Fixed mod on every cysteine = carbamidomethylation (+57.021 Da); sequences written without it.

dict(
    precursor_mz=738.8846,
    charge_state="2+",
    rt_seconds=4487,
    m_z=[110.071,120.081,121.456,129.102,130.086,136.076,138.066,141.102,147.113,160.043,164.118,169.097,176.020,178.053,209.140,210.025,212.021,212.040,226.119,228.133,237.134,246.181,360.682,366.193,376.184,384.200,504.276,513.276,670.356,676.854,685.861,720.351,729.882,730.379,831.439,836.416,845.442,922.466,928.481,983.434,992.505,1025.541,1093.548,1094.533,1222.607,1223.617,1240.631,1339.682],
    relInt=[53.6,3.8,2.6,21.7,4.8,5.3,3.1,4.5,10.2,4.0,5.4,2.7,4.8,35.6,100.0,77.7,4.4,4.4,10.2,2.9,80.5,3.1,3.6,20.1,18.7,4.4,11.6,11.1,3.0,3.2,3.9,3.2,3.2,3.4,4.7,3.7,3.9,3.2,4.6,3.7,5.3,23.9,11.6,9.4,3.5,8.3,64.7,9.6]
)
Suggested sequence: HVFTFNNLKGGDK (99%)
Formula: C67H101N19O19
Matched intensity: 65%
Bond coverage: 8 of 12
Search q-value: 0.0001
Stretches of unproven order: N6-L8, G10-D12
Peak identities: 147.113 (y1) | 376.184 (y4) | 504.276 (y5) | 845.442 (y8) | 992.505 (y9) | 1093.548 (y10) | 1240.631 (y11) | 1339.682 (y12) | 670.356 (y12²⁺) | 237.134 (b2) | 384.200 (b3) | 129.102 (y1-H2O) | 130.086 (y1-NH3) | 1222.607 (y11-H2O) | 1223.617 (y11-NH3) | 366.193 (b3-H2O) | 209.140 (a2) | 729.882 (prec-H2O²⁺) | 730.379 (prec-NH3²⁺) | 228.133 (int. NL) | 110.071 (imm. H) | 120.081 (imm. F)

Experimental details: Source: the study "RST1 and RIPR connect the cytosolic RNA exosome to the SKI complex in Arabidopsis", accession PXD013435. The sample material stems from Arabidopsis thaliana. Proteolysis: trypsin. Run on Q Exactive.